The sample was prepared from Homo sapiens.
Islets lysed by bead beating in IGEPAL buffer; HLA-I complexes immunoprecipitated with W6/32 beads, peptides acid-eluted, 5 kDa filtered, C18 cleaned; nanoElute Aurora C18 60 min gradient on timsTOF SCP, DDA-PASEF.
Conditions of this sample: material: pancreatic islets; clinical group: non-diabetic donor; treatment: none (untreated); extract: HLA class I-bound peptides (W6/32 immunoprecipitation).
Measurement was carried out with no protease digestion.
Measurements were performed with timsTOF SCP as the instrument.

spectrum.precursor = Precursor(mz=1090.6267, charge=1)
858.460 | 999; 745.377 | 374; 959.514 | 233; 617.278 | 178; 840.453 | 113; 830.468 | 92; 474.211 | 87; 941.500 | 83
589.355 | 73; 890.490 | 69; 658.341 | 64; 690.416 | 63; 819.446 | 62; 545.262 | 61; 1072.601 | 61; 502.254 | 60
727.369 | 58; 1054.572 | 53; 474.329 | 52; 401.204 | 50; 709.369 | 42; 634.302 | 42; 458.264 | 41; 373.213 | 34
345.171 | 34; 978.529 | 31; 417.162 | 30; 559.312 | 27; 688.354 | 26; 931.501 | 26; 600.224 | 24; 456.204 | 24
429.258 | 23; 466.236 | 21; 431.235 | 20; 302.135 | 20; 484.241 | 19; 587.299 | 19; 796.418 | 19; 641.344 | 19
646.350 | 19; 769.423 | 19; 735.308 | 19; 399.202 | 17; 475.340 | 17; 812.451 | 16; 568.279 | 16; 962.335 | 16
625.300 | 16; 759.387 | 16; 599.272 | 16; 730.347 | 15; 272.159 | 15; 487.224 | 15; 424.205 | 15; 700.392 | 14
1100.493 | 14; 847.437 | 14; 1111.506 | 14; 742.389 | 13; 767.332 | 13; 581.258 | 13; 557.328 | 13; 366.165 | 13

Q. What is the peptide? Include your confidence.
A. SLAETDKITL (0.90)

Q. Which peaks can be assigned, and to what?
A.
474.329 → y(4)
589.355 → y(5)
690.416 → y(6)
819.446 → y(7)
890.490 → y(8)
272.159 → b(3)
401.204 → b(4)
502.254 → b(5)
617.278 → b(6)
745.377 → b(7)
858.460 → b(8)
959.514 → b(9)
484.241 → b(5)-H2O
599.272 → b(6)-H2O
727.369 → b(7)-H2O
840.453 → b(8)-H2O
941.500 → b(9)-H2O
373.213 → a(4)
830.468 → a(8)
931.501 → a(9)
1072.601 → prec-H2O
302.135 → int AET
417.162 → int AETD
458.264 → int TDKI
475.340 → y(4) M+1